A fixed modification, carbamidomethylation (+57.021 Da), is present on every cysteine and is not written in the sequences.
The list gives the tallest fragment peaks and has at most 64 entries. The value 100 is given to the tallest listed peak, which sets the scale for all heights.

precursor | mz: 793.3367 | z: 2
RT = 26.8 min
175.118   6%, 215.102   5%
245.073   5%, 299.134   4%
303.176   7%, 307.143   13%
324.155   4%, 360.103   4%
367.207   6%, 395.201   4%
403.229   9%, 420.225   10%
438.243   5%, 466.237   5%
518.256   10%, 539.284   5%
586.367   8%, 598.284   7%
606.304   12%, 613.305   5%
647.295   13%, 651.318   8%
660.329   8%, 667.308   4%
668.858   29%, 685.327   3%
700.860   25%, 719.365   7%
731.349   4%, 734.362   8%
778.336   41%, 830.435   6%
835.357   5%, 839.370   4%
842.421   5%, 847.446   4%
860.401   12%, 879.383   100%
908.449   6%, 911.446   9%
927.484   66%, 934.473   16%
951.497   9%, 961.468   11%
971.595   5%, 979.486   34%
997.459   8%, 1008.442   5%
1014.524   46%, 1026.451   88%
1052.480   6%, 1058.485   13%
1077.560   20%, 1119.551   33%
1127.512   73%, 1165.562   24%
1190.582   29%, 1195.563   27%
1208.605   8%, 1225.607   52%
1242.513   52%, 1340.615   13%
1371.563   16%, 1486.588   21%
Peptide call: VDEDTFTMEDVER [almost certain, 99%]
Mods: none
Calculated monoisotopic mass: 1584.6614 Da
Error: -1.6 ppm
Intensity explained: 33%
Bonds covered: 10 of 12
From protein: Chorismate synthase (PPAR00522_LOCUS17488, A0A7S0VEP0)
Position in protein: 195-207
Observed mass: 1584.659 Da
Order not shown by the fragments: D4-T5, V11-E12
Assigned peaks: [(175.12, "y1"), (215.10, "b2"), (360.10, "internal DED"), (403.23, "y3"), (518.26, "y4"), (647.30, "y5"), (778.34, "y6"), (879.38, "y7"), (1008.44, "y8-H2O"), (1026.45, "y8"), (1242.51, "y10"), (1371.56, "y11"), (1486.59, "y12")]

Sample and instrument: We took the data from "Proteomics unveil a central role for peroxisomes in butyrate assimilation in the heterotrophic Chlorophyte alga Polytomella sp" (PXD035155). Sampled organism(s): Polytomella sp. SAG 198.80. The sample: strain: SAG 198.80; material: cells; medium: HBP medium with butyrate (1 gC/L); time: exponential growth phase. Protease: trypsin. Acquisition was done on Q Exactive HF.